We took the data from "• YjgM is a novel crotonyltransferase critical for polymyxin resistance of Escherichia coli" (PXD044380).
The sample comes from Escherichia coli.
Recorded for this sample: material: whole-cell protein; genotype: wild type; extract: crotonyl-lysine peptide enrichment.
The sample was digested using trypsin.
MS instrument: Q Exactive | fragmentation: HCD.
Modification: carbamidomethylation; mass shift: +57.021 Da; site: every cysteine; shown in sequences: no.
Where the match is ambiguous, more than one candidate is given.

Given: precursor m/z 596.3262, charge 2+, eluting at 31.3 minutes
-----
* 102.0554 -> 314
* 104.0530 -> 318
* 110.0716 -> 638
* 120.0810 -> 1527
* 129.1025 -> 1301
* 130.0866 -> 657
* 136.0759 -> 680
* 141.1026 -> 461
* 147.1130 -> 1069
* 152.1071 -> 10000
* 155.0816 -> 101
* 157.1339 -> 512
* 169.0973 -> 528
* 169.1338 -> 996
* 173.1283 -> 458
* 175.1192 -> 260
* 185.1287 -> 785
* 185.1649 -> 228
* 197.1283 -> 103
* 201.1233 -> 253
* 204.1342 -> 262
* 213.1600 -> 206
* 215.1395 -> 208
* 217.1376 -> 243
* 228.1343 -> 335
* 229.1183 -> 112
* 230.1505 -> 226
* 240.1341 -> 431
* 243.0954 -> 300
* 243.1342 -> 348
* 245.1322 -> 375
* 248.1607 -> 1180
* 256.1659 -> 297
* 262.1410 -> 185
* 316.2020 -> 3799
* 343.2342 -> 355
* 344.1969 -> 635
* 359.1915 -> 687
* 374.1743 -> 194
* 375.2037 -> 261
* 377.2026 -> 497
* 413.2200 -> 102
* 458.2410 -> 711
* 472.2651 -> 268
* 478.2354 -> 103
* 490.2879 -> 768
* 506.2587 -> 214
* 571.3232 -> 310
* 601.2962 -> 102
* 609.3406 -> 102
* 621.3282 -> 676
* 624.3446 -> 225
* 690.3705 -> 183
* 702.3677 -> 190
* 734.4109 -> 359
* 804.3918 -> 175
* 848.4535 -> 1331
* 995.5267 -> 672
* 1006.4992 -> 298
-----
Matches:
  K[+68.0262]FNLMLETK (99%)
Formula: C55H90N12O15S
Calculated mass: 1190.6369 Da
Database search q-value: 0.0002
Species: Escherichia coli
Stretches of unproven order: none
Fragment ions: 147.11 -> y1, 248.16 -> y2, 377.20 -> y3, 490.29 -> y4, 621.33 -> y5, 734.41 -> y6, 848.45 -> y7, 995.53 -> y8, 344.20 -> b2, 458.24 -> b3, 571.32 -> b4, 702.37 -> b5, 129.10 -> y1-H2O, 130.09 -> y1-NH3, 230.15 -> y2-H2O, 359.19 -> y3-H2O, 169.13 -> a1, 316.20 -> a2, 215.14 -> int(LE-CO), 217.14 -> int(LM-CO), 228.13 -> int(NL), 243.13 -> int(LE), 245.13 -> int(LM), 374.17 -> int(MLE), 375.20 -> int(FNL), 102.06 -> E immonium, 104.05 -> M immonium, 120.08 -> F immonium